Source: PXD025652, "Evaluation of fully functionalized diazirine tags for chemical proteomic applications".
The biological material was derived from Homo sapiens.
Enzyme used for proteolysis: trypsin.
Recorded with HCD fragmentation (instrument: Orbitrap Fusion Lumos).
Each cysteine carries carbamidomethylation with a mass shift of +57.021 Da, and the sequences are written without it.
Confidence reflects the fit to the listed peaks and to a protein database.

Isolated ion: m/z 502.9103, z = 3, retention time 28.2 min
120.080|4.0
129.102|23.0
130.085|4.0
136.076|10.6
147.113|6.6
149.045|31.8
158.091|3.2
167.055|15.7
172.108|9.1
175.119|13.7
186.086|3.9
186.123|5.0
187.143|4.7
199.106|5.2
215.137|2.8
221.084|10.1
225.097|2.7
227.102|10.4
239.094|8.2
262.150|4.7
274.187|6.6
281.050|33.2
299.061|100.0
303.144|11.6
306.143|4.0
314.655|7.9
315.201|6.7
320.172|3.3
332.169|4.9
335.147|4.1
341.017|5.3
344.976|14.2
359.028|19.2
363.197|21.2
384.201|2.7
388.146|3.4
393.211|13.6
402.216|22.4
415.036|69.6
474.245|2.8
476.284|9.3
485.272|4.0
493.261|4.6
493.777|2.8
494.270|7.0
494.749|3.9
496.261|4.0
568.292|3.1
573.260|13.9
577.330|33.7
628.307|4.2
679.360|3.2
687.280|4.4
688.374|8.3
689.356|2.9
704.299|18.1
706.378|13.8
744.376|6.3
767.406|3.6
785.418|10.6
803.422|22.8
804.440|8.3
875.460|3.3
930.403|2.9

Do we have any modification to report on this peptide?
None.

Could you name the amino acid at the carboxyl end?
R, arginine.

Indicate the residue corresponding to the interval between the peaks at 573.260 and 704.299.
The peaks are 131.039 apart, matching methionine (M) with residue mass 131.040.

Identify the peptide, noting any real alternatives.
GKNASDMPETITSR (firm)

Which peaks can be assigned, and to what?
158.091,y1-NH3
175.119,y1
186.123,b2
262.150,y2
363.197,y3
388.146,NASD internal
393.211,y7-H2O^2
402.216,y7^2
476.284,y4
573.260,b6
577.330,y5
687.280,b7-NH3
704.299,b7
706.378,y6
785.418,y7-H2O
803.422,y7
930.403,b9

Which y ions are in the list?
y1, y2, y3, y4, y5, y6 and y7.

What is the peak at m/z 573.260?
m/z 573.260 is assigned as b6, that is, the first 6 residues (GKNASD), charge 1+.